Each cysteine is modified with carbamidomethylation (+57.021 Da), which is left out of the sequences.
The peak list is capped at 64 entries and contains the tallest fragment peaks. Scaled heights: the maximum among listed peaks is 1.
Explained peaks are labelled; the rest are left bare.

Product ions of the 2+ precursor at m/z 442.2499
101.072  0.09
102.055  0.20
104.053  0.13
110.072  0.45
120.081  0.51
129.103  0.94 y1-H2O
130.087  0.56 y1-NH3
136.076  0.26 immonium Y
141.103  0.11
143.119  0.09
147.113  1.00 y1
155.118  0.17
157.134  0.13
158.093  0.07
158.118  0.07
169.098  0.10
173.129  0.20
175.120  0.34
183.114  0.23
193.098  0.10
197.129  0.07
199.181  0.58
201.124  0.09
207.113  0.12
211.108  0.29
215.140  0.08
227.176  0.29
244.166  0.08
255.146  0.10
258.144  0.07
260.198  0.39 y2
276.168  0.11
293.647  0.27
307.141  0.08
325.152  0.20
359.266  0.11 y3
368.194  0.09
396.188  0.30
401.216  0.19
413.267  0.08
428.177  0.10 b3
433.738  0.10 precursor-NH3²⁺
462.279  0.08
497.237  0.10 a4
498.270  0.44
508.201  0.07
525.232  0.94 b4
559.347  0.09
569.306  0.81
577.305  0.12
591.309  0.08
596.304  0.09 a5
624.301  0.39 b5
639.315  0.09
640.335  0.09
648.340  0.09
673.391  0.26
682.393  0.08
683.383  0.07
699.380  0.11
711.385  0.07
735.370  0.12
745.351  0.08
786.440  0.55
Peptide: YTYPVLK, probability 85%
Modified residues: none | Cleavages seen: 4 of 6 | From protein: A-type potassium channel modulatory protein KCNIP1 (Kcnip1, Q9JJ57) | Species: Mus musculus | Precursor neutral mass: 882.485 Da | Order not shown by the fragments: Y1-Y3

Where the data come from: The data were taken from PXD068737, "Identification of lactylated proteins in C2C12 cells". The biological material was derived from Mus musculus. Experimental condition: strain: C2C12; material: cells; treatment: lactate; dose: 50 mM; extract: anti-lactyl-lysine immunoprecipitation. Protein cleavage by trypsin. The instrument in this experiment was Orbitrap Exploris 480; ions were fragmented by HCD.